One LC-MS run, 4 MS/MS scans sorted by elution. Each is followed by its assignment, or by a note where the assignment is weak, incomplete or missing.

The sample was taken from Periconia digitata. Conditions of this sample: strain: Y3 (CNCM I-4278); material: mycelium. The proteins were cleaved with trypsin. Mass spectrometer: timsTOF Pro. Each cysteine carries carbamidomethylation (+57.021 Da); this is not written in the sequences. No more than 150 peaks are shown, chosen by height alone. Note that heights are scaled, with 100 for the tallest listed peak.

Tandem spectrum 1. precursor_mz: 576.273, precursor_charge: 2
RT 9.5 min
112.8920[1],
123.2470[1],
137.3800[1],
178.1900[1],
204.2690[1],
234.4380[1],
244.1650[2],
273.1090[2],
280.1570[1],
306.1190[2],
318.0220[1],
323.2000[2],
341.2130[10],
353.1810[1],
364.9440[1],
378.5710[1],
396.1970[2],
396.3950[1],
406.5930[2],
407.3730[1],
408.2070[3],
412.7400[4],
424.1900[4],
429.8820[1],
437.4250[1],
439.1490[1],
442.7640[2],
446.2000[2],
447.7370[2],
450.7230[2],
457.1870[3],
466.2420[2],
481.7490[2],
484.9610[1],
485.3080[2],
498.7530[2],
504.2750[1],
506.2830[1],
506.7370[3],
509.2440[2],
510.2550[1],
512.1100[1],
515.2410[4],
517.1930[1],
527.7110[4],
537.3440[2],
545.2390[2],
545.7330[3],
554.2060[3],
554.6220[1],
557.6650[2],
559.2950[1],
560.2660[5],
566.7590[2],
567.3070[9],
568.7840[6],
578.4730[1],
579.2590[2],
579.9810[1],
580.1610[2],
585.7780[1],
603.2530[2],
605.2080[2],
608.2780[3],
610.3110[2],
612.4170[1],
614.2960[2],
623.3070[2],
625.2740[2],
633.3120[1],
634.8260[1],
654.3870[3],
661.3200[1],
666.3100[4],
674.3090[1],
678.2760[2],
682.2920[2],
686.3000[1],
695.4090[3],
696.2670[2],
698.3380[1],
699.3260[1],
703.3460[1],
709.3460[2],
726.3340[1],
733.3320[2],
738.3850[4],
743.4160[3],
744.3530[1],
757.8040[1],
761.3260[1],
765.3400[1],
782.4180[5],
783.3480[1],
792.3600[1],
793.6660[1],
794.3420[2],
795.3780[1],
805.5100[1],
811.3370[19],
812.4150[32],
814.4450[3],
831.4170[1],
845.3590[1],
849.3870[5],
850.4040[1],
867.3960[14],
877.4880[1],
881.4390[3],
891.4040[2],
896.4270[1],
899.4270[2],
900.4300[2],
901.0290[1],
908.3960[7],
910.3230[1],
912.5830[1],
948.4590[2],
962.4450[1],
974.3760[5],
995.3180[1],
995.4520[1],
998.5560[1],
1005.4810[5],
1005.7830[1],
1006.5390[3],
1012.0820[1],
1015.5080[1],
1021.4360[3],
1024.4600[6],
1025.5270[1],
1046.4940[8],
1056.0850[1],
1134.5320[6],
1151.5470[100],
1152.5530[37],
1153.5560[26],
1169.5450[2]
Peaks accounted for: [(244.17, "y2"), (341.21, "y3"), (439.15, "b4-H2O"), (447.74, "y8-NH3++"), (567.31, "y5"), (682.29, "b6"), (695.41, "y6"), (782.42, "y7"), (783.35, "a7"), (811.34, "b7"), (908.40, "b8"), (1151.55, "p"), (1152.55, "p 13C"), (1153.56, "p 13C2")]
Proposed peptides:
#1 [Gln->pyro-Glu]-QEESKPEPPK (confidence 0.90)
Intensity explained: 47%
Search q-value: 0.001
Protein: dihydrolipoyllysine-residue succinyltransferase (PDIGIT_LOCUS12070, A0A9W4UNH5)
Taxon: Periconia digitata

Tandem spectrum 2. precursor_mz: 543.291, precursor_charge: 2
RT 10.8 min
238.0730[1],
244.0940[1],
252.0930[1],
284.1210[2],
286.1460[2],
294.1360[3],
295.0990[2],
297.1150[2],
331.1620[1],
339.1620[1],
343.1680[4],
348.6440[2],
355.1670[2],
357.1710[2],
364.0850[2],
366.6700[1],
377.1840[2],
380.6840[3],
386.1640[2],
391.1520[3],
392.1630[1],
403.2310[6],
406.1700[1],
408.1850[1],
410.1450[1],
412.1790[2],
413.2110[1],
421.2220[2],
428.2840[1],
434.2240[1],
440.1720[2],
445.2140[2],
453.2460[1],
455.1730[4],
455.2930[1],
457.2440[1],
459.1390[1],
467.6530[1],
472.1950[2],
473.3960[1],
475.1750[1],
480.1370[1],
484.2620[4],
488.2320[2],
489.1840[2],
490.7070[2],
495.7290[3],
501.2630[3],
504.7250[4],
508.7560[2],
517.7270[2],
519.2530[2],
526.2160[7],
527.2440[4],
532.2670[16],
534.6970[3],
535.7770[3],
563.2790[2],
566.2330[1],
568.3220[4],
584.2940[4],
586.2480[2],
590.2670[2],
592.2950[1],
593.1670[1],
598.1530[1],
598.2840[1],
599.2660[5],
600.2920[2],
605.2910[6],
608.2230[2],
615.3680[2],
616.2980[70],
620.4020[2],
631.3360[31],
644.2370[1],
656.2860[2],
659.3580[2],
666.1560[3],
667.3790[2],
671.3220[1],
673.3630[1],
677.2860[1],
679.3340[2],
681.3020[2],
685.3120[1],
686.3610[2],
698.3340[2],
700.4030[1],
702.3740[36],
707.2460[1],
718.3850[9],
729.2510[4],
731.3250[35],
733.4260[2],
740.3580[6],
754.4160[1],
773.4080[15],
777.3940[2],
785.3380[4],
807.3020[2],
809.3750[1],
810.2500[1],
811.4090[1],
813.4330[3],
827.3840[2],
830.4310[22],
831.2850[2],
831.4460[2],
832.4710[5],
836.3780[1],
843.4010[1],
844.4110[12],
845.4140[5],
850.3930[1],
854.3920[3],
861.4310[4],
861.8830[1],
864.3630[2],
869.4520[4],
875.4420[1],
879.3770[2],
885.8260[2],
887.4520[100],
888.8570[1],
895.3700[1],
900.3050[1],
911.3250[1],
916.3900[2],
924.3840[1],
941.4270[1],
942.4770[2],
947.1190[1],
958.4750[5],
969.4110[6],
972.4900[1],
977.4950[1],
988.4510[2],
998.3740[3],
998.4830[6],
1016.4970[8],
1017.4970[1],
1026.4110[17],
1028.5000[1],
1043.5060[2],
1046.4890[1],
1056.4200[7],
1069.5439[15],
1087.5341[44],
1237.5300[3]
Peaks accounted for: [(501.26, "y4"), (598.28, "y5-H2O"), (599.27, "y5-NH3"), (616.30, "y5"), (731.33, "y6"), (811.41, "b7"), (827.38, "y7-NH3"), (844.41, "y7"), (845.41, "y7 13C")]
Proposed peptides:
#1 KLLDDPEQK (confidence 0.85)
Intensity explained: 19%
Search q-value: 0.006
Protein: Nuclear segregation protein (PDIGIT_LOCUS7696, A0A9W4UHY6)
Taxon: Periconia digitata
Probable co-eluting peptide: AEGGAAVEVER (2+), giving b5 386.16, y3 403.23, b8 685.31, y6 702.37, y8 830.43, y9 887.45, y10 1016.50

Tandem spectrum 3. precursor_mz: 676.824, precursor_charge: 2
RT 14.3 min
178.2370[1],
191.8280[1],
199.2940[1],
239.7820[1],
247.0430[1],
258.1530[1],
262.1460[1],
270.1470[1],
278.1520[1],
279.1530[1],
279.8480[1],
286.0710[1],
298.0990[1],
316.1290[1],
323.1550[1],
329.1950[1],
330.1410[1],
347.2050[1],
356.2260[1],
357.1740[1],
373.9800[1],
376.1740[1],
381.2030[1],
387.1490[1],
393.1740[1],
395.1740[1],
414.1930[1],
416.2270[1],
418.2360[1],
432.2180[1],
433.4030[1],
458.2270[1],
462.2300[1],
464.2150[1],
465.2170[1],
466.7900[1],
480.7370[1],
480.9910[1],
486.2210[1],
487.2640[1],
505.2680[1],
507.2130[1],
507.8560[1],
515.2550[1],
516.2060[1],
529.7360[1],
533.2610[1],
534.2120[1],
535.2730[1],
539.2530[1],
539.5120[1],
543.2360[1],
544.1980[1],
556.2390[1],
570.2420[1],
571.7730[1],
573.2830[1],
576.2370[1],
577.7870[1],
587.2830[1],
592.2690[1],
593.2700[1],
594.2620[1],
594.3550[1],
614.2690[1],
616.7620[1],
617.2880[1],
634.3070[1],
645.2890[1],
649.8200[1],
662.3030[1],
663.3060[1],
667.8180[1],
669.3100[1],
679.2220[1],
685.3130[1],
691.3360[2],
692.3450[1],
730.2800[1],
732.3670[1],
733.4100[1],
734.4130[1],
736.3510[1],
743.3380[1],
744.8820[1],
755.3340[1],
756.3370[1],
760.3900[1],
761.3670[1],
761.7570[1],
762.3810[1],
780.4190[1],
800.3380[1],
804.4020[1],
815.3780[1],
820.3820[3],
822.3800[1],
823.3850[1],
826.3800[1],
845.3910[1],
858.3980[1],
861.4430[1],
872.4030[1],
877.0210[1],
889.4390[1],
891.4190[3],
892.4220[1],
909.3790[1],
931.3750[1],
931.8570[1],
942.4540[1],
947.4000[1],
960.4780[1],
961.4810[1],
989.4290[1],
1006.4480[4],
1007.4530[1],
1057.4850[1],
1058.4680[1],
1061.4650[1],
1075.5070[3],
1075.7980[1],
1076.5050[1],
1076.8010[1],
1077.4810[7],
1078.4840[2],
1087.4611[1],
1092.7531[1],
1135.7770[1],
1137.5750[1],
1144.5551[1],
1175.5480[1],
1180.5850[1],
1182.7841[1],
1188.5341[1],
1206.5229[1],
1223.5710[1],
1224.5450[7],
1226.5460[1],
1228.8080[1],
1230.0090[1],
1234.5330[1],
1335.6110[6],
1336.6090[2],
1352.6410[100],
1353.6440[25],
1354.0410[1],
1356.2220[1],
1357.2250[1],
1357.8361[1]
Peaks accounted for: [(278.15, "y2"), (279.15, "y2 13C"), (329.20, "b3-H2O"), (347.21, "b3"), (357.17, "int. EVQ"), (387.15, "int. ADAE"), (393.17, "y3"), (414.19, "int. VQAD"), (462.23, "b4"), (464.22, "y4"), (465.22, "y4 13C"), (480.74, "b9++"), (515.26, "b5-H2O"), (529.74, "b10-NH3++"), (533.26, "b5"), (539.25, "y10++"), (592.27, "y5"), (593.27, "y5 13C"), (645.29, "b6-NH3"), (662.30, "b6"), (663.31, "b6 13C"), (667.82, "p-H2O++"), (691.34, "y6"), (692.35, "y6 13C"), (761.37, "b7"), (820.38, "y7"), (861.44, "a8"), (872.40, "b8-NH3"), (889.44, "b8"), (891.42, "y8"), (892.42, "y8 13C"), (942.45, "b9-H2O"), (960.48, "b9"), (961.48, "b9 13C"), (989.43, "y9-NH3"), (1006.45, "y9"), (1007.45, "y9 13C"), (1057.49, "b10-H2O"), (1058.47, "b10-NH3"), (1075.51, "b10"), (1076.51, "b10 13C"), (1077.48, "y10"), (1078.48, "y10 13C"), (1188.53, "b11-H2O"), (1206.52, "b11"), (1224.55, "y11"), (1352.64, "p"), (1353.64, "p 13C")]
Proposed peptides:
#1 KFADAEVQADMK (confidence 0.99)
Intensity explained: 87%
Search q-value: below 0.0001
Protein: Heat shock protein 70 (PDIGIT_LOCUS3499, A0A9W4XRU6)
Taxon: Periconia digitata

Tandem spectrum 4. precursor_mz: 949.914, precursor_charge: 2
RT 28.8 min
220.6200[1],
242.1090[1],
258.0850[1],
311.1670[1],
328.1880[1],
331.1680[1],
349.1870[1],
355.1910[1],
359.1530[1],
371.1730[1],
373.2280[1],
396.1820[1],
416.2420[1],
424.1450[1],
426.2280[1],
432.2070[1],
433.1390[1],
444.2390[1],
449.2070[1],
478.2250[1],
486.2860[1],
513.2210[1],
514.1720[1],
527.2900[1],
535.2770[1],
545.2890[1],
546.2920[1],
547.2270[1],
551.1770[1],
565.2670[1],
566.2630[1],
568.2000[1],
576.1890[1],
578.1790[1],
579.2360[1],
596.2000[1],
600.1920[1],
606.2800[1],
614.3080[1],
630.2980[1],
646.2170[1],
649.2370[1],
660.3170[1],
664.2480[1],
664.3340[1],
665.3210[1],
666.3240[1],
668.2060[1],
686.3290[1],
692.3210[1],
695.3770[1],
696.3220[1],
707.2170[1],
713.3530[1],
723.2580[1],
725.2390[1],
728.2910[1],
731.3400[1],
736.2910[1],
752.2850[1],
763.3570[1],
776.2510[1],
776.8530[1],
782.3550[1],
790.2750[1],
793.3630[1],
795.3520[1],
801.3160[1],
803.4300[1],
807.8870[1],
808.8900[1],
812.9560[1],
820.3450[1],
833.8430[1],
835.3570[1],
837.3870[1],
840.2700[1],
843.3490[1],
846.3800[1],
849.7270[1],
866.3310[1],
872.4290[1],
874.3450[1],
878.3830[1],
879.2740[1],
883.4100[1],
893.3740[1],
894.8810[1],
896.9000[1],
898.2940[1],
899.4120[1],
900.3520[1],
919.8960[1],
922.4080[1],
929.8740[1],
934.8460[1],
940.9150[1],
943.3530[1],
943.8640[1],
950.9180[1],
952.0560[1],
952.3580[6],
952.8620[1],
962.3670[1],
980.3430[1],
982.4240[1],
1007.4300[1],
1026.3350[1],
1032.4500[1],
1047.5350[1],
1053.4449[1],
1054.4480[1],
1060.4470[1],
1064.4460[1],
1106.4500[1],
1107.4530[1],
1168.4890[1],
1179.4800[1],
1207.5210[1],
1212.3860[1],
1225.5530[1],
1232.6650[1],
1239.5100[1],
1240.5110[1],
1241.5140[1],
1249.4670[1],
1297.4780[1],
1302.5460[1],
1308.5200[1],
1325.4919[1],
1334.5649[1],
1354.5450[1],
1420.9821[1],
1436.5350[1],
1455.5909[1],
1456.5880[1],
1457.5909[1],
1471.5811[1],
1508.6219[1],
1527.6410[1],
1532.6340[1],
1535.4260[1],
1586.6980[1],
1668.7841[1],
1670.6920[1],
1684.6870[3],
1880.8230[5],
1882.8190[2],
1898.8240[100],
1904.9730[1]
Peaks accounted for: [(349.19, "y3"), (355.19, "b4-H2O"), (426.23, "b5-H2O"), (444.24, "b5"), (478.23, "y4"), (527.29, "b6-H2O"), (545.29, "b6"), (546.29, "b6 13C"), (565.27, "y5"), (660.32, "b7"), (664.33, "y6"), (713.35, "b8-H2O"), (728.29, "y13++"), (793.36, "y7"), (833.84, "y16-H2O++"), (846.38, "b9"), (893.37, "y17++"), (922.41, "y8"), (940.92, "p-H2O++"), (1053.44, "y9"), (1054.45, "y9 13C"), (1106.45, "b11"), (1107.45, "b11 13C"), (1168.49, "y10"), (1239.51, "y11"), (1240.51, "y11 13C"), (1241.51, "y11 13C2"), (1334.56, "b13"), (1354.55, "y12"), (1455.59, "y13"), (1508.62, "y14-H2O"), (1532.63, "b15-H2O"), (1684.69, "y16"), (1898.82, "p")]
Proposed peptides:
#1 LTGTATDADMEEVSEAMK (confidence 0.60)